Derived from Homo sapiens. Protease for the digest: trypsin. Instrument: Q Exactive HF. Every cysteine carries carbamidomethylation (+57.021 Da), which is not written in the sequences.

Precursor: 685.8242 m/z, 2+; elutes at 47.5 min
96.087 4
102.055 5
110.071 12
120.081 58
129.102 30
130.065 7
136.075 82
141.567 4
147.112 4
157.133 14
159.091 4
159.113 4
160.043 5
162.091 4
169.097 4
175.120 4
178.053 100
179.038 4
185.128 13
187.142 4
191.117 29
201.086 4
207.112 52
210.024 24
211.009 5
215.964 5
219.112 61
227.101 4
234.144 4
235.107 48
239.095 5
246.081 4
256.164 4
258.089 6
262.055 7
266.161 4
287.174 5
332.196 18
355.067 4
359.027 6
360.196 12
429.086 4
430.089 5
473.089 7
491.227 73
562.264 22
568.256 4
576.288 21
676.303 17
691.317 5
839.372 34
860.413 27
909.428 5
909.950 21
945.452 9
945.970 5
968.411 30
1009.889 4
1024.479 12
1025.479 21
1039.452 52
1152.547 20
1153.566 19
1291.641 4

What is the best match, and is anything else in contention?
FAIAEYNAPCSK
Confidence: 0.99

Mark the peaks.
{"102.055": "imm(E)", "120.081": "imm(F)", "129.102": "y1-H2O+", "136.075": "imm(Y)", "147.112": "y1+", "157.133": "int AI-CO", "169.097": "int AP", "185.128": "int AI", "191.117": "a2+", "201.086": "int AE", "219.112": "b2+", "234.144": "y2+", "256.164": "int AIA", "258.089": "int PC", "332.196": "b3+", "491.227": "y4+", "562.264": "y5+", "568.256": "y10-NH3++", "676.303": "y6+", "839.372": "y7+", "968.411": "y8+", "1039.452": "y9+", "1152.547": "y10+"}